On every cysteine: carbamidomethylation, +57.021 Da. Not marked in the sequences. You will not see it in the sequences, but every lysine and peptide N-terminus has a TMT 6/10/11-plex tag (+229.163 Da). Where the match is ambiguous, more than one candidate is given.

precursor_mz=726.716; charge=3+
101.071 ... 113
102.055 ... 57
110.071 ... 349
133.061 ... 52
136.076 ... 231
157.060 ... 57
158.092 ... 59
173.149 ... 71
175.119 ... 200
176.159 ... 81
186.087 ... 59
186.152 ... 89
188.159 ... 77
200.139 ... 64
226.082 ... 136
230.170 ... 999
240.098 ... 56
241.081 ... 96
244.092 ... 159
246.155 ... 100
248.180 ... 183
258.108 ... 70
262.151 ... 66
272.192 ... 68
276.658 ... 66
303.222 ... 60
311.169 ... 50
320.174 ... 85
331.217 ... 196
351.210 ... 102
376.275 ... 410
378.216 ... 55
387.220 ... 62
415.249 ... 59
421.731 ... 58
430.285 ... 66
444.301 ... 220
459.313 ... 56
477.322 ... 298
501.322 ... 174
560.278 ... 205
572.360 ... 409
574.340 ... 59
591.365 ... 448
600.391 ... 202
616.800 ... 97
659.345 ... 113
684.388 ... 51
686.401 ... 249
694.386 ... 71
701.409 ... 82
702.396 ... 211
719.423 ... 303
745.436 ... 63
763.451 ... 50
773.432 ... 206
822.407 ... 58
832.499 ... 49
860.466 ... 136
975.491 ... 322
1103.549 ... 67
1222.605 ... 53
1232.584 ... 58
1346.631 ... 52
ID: TLQNSSDQENIQNTK
Conf.: very strong, 99%
Alternatives: none close
PTMs: only the fixed ones
Theoretical neutral mass: 2177.1330 Da
Explained intensity: 60%
Cleavages seen: 14 of 14
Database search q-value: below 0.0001
Order taken from the database: none
Matched peaks: 101.071 [imm Q], 102.055 [imm E], 230.170 [whole tag], 240.098 [internal QE-H2O], 244.092 [internal DQ], 258.108 [internal QE], 303.222 [a1], 331.217 [b1], 351.210 [y4-H2O^2], 376.275 [y1], 444.301 [b2], 459.313 [y2-H2O], 477.322 [y2], 572.360 [b3], 574.340 [y3-NH3], 591.365 [y3], 686.401 [b4], 701.409 [y4-H2O], 702.396 [y4-NH3], 719.423 [y4], 745.436 [a5], 773.432 [b5], 832.499 [y5], 860.466 [b6], 975.491 [b7], 1103.549 [b8], 1232.584 [b9], 1346.631 [b10]

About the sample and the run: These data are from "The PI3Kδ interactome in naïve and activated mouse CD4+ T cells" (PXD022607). The sample was sourced from Mus musculus. Sample details: material: CD4+ T cell blasts; extract: streptavidin affinity purification; mixed: p110δ-AviTag vs control pull-down, unstimulated vs TCR-stimulated. Protease: trypsin. Fragment spectra were generated by HCD and measured on Q Exactive Plus.